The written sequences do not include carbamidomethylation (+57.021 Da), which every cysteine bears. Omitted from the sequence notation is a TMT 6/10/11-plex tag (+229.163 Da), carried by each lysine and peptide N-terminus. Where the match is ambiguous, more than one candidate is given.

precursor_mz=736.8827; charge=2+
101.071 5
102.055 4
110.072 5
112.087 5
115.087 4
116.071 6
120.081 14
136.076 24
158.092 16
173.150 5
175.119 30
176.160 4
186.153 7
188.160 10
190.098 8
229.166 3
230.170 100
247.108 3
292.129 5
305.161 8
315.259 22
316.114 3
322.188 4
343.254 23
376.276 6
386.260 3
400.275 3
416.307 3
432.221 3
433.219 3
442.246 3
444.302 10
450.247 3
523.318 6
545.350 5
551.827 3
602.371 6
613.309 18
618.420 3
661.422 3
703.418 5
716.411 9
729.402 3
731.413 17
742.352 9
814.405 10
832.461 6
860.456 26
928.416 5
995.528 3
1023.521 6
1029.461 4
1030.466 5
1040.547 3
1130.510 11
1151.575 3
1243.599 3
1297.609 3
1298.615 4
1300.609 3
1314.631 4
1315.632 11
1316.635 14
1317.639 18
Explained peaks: 101.07 is Imm-Q; 102.06 is Imm-E; 112.09 is Imm-R-NH3; 120.08 is Imm-F; 136.08 is Imm-Y; 158.09 is y1-NH3; 175.12 is y1; 230.17 is whole tag; 292.13 is internal YQ; 305.16 is y2-NH3; 315.26 is a1; 316.11 is internal GEE; 322.19 is y2; 343.25 is b1; 416.31 is a2; 433.22 is y3-NH3; 444.30 is b2; 450.25 is y3; 545.35 is b3; 602.37 is b4; 613.31 is y4; 703.42 is a5; 731.41 is b5; 742.35 is y5; 832.46 is a6; 860.46 is b6; 928.42 is y7; 995.53 is a7; 1023.52 is b7; 1029.46 is y8; 1030.47 is y8 isotope; 1130.51 is y9; 1151.58 is b8
Candidate: LTTGEEYQFR
Confidence: secure
Modifications: only the fixed ones | Calculated mass: 1471.7510 Da | Mass error: -0.1 ppm | Intensity explained: 71% | Cleavages seen: 9 of 9 | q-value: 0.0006 | Protein's organism: Mus musculus | Neutral mass: 1471.751 Da | Stretches of unproven order: none

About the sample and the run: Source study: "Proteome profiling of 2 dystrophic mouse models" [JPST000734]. In terms of species, the sample is from Mus musculus. The sample: strain: C57BL/6 background; material: tibialis anterior muscle; health: mixed: healthy and Duchenne muscular dystrophy models; multiplexed genotypes: wild type, mdx, mdx52 (3 mice each); fraction: IEF fraction 53. Proteins were proteolysed with trypsin. Spectra from Q Exactive, fragmentation method HCD.